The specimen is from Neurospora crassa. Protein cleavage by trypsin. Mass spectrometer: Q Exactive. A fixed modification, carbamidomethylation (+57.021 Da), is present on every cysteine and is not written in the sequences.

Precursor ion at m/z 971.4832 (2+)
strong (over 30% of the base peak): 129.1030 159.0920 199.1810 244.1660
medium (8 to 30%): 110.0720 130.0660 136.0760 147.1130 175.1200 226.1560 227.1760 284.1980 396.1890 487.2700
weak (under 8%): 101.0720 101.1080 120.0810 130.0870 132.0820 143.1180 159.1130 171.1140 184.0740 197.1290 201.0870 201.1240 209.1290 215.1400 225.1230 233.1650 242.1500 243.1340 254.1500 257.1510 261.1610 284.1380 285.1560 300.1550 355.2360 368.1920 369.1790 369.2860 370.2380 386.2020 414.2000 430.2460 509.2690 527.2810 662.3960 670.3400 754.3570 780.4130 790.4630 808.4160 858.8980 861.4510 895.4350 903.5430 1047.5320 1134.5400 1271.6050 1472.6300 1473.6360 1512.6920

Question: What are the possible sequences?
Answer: LIGIGGCHSWSSSLGWPK
Est. probability: 0.99
Not ruled out: none

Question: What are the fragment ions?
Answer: {"101.1080": "Imm-K", "110.0720": "Imm-H", "129.1030": "y1-H2O", "130.0870": "y1-NH3", "143.1180": "int. IG-CO", "147.1130": "y1", "159.0920": "Imm-W", "171.1140": "int. IG", "199.1810": "a2", "201.1240": "int. SL", "226.1560": "y2-H2O", "227.1760": "b2", "244.1660": "y2", "284.1380": "int. WP", "284.1980": "b3", "285.1560": "int. GIGG", "430.2460": "y3", "487.2700": "y4", "808.4160": "b8", "861.4510": "y8", "1047.5320": "y9", "1271.6050": "y11"}

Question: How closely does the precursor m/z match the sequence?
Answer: Error -2.5 ppm vs. calculated m/z 971.4856.

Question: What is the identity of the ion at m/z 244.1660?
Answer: What appears at m/z 244.1660 is y2, namely the last 2 residues (PK), charge 1+.

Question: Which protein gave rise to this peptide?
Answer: N-acetyltransferase domain-containing protein (NCU08390, Q7SD61), residues 105 to 122.